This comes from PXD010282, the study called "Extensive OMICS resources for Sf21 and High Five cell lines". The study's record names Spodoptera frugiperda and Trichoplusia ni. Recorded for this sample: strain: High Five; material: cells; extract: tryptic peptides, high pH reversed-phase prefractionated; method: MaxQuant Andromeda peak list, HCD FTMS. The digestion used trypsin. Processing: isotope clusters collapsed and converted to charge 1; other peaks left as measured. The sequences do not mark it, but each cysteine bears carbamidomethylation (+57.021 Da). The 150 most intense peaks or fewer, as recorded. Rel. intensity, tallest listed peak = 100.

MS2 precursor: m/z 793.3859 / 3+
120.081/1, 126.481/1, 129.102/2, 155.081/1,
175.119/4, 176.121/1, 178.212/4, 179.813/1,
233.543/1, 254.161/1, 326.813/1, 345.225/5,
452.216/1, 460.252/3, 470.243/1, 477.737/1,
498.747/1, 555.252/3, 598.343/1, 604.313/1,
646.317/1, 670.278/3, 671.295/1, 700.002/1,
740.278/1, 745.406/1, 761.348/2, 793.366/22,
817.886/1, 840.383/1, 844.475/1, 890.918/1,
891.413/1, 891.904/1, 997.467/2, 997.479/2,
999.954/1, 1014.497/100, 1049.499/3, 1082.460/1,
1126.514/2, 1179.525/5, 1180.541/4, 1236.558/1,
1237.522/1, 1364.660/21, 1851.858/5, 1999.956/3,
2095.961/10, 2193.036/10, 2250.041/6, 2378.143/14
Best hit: KGPPFAFVEFEDPRDADDAVR 99%
PTMs: none | Theoretical neutral mass: 2377.1339 Da | Share of listed intensity explained: 76% | Bonds covered: 13 of 20 | Residues the ladder does not order: P4-F5, E9-D12, P13-R14, A16-D17, A19-V20
Annotation: imm. F = 120.081; int(GP) = 155.081; y1 = 175.119; y1 M+1 = 176.121; int(PR) = 254.161; y3 = 345.225; y4 = 460.252; y9-18(2+) = 498.747; int(PRDAD) = 555.252; b6 = 598.343; y6 = 646.317; int(PRDADD) = 670.278; b7 = 745.406; y7 = 761.348; b8 = 844.475; y15(2+) = 890.918; y15(2+) M+1 = 891.413; y9-17 = 997.467; y9 = 1014.497; b12 = 1364.660; y16 = 1851.858; y18 = 2095.961; y19 = 2193.036; y20 = 2250.041; prec = 2378.143